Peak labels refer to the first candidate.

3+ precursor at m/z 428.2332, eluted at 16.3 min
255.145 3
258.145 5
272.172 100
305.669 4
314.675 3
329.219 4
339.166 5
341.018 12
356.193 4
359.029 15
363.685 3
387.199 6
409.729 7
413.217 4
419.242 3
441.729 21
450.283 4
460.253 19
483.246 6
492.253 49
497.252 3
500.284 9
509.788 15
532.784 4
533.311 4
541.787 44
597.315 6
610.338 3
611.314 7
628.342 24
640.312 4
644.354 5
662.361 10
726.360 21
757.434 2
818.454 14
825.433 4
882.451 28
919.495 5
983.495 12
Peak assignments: 450.28 = y3 +FRK, 597.32 = y4 +M[Oxidation], 726.36 = y5 +E, 363.69 = y5 2+, 825.43 = y6 +V, 413.22 = y6 2+, 882.45 = y7 +G, 441.73 = y7 2+, 983.50 = y8 +T, 492.25 = y8 2+, 541.79 = y9 2+ +V, 662.36 = y5-CH4SO, 818.45 = y7-CH4SO, 409.73 = y7-CH4SO 2+, 919.50 = y8-CH4SO, 460.25 = y8-CH4SO 2+, 483.25 = y8-H2O 2+, 509.79 = y9-CH4SO 2+, 532.78 = y9-H2O 2+, 258.15 = VTG internal
Hits:
* TVVTGVEM[Oxidation]FRK, probability 0.99
Mods: oxidation on M8 | Elemental formula: C56H95N15O17S | Calculated monoisotopic mass: 1281.6751 Da | Matched intensity: 56% | Bonds covered: 7 of 10 | Precursor neutral mass: 1281.678 Da

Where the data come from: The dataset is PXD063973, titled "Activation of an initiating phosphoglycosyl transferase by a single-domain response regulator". Organism of origin: Myxococcus xanthus DK 1622. Recorded for this sample: strain: DK1622 background; material: cells. Digestion enzyme: trypsin. Acquisition: HCD on Orbitrap Exploris 480.